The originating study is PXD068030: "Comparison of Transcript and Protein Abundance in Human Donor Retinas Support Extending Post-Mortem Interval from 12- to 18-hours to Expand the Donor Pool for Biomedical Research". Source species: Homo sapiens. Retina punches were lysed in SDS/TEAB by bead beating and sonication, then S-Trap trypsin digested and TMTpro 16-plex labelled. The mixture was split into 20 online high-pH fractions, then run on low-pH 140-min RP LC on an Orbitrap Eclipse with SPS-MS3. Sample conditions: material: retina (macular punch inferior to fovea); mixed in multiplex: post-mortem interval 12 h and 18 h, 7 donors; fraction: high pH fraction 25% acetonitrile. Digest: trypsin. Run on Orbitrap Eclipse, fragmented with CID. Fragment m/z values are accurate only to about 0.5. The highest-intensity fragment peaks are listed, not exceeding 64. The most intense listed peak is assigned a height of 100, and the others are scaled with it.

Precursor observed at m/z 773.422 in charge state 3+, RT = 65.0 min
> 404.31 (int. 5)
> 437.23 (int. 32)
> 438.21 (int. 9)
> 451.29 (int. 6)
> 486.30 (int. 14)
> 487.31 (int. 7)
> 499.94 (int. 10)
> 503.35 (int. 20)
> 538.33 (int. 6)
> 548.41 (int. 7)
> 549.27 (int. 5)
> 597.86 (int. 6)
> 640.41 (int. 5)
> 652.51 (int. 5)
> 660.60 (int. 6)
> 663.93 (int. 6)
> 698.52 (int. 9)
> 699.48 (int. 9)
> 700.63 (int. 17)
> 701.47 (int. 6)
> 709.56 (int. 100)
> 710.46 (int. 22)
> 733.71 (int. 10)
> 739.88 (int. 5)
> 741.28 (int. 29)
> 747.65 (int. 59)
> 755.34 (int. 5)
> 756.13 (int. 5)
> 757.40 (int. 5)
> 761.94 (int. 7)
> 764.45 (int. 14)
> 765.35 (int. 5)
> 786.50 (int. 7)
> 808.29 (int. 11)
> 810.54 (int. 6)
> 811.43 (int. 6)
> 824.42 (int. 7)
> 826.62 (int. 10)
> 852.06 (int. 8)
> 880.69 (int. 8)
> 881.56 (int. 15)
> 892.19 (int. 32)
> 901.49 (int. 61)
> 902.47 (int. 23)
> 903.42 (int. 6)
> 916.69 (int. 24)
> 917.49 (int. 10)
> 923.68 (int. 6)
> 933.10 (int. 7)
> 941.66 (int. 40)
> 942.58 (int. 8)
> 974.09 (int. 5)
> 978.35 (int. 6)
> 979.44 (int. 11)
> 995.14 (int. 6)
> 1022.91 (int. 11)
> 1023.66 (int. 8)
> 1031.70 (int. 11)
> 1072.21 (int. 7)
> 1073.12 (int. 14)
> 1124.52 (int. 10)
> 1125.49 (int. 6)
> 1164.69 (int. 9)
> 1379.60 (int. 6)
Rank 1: [TMTpro]-VVPVSDPPVNSQQMVYVR 99%
Formula: C97[13C]7H169N25[15N]2O30S | Backbone bonds with an ion: 12 of 17 | From protein: MAGUK p55 subfamily member 4 (MPP4, Q96JB8) | Position in protein: 231-248 | Protein's organism: Homo sapiens | Order not fixed by the main ion series: P3-V4, P8-V9, N10-S11, V17-R18
Ion assignments:
y3: 437.23
y9: 1124.52
y12^2: 709.56
y14^2: 810.54
b1: 404.31
b2: 503.35
b4: 699.48
b5: 786.50
b6: 901.49
b7^2: 499.94
b9^2: 597.86
b11^2: 698.52
b13^2: 826.62
b14^2: 892.19
b15^2: 941.66
b16^2: 1022.91
y3 iso1: 438.21
b6 iso1: 902.47
y9 iso1: 1125.49